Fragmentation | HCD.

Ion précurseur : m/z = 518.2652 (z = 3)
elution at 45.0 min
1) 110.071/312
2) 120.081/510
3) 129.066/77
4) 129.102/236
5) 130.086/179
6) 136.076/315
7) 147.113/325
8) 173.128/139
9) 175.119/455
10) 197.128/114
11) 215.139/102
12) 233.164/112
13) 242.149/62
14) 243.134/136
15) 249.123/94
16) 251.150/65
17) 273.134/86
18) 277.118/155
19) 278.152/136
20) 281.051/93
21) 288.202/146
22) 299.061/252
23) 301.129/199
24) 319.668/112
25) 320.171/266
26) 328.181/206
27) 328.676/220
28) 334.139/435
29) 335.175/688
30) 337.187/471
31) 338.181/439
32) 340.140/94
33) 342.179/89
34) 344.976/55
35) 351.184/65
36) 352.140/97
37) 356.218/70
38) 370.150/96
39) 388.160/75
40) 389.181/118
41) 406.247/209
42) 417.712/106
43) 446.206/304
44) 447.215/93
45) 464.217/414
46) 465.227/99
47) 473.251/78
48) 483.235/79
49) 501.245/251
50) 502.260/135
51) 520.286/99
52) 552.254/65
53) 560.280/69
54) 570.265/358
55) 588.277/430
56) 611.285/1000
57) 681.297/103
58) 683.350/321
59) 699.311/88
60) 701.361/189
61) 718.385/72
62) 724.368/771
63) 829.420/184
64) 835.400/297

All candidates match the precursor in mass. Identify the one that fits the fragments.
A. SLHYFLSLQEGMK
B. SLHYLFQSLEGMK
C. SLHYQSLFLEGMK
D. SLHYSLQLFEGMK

Candidate D. Ion types: b and y; matched: 6 for A, 6 for B, 8 for C and 12 for D.

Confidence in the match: 0.99
Assigned peaks:
147.113: y1
278.152: y2
335.175: y3
464.217: y4
611.285: y5
724.368: y6
338.181: b3
501.245: b4
588.277: b5
701.361: b6
351.184: b6++
829.420: b7
129.102: y1-H2O
130.086: y1-NH3
446.206: y4-H2O
835.400: y7-NH3
417.712: y7-H2O++
320.171: b3-H2O
483.235: b4-H2O
570.265: b5-H2O
683.350: b6-H2O
342.179: b6-H2O++
173.128: a2
473.251: a4
560.280: a5
242.149: int. LQ
249.123: int. FE-CO
251.150: int. LH
273.134: int. HY-CO
277.118: int. FE
301.129: int. HY
334.139: int. FEG
370.150: int. HYS-H2O
388.160: int. HYS
110.071: imm(H)
120.081: imm(F)
136.076: imm(Y)